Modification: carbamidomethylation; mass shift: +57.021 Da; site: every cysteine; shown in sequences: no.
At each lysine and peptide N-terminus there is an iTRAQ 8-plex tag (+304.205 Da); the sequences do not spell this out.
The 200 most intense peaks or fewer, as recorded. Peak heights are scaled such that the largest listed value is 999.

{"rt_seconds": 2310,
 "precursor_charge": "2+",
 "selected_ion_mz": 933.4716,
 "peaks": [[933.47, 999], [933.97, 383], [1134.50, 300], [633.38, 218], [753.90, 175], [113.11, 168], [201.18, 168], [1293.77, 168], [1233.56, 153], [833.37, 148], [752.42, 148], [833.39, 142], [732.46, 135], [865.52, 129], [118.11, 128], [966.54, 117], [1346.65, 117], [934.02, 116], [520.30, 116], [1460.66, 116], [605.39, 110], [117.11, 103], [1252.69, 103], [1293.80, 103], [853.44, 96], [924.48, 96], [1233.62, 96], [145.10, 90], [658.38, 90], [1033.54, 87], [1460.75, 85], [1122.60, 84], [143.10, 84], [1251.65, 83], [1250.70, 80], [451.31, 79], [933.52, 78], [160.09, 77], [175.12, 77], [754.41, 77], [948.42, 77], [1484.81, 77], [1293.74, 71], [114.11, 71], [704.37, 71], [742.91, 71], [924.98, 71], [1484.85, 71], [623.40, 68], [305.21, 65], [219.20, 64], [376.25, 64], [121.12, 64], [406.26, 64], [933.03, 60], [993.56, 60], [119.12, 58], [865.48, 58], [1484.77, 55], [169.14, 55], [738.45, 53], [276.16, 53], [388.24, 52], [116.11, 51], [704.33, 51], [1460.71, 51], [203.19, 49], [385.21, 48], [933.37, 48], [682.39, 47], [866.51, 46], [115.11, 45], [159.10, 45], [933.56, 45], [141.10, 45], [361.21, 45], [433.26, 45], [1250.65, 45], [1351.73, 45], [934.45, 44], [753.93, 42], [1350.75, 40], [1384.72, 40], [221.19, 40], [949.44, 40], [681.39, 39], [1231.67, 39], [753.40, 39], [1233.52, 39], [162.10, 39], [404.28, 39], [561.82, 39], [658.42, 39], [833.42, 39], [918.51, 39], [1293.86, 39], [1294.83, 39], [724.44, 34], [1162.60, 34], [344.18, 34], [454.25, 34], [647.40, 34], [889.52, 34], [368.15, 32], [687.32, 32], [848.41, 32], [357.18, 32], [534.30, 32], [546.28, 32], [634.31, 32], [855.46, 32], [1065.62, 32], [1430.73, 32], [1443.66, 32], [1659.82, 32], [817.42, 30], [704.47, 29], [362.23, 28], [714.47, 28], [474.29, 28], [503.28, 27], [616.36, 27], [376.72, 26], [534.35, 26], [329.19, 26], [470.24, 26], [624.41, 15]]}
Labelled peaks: 113.11: tag reporter; 114.11: tag reporter; 115.11: tag reporter; 116.11: tag reporter; 117.11: tag reporter; 118.11: tag reporter; 119.12: tag reporter; 175.12: y(1)+; 305.21: cleaved tag; 344.18: y(2)-NH3+; 406.26: b(1)+; 503.28: b(2)-NH3+; 520.30: b(2)+; 546.28: y(4)+; 605.39: a(3)+; 616.36: b(3)-NH3+; 633.38: b(3)+; 687.32: y(6)-NH3+; 732.46: b(4)+; 833.39: y(7)+; 924.48: parent-H2O++; 924.98: parent-H2O++ iso1; 933.47: parent++; 933.97: parent++ iso1; 948.42: y(8)+; 1134.50: y(9)+; 1162.60: b(7)+; 1233.56: y(10)+; 1233.62: b(8)+; 1346.65: y(11)+; 1443.66: y(12)-NH3+; 1460.71: y(12)+
Top candidate: TNLVWDEASGQWR
Confidence: 99%
Other candidates: none found
Modifications: only the fixed ones
Elemental formula: C76[13C]7H124N23[15N]O25
Precursor error: -4.7 ppm
Intensity explained: 42%
Source protein: Ribosome biogenesis regulatory protein homolog (Rrs1, Q9CYH6)
Position in protein: 129-141
Precursor neutral mass: 1864.929 Da
Order taken from the database: G10-W12

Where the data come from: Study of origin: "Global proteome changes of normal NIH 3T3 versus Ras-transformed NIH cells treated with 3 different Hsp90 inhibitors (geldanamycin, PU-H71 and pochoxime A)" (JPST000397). Derived from Mus musculus. Sample conditions: material: cultured fibroblast cells; time: 24 h treatment; medium: DMEM with 10% fetal bovine serum; mixed in run: normal NIH-3T3 and Ras-transformed NIH-3T3 cells treated with vehicle (DMSO), geldanamycin, PU-H71 or pochoxime A. The proteins were cleaved with trypsin. Analysis was carried out on TripleTOF 5600.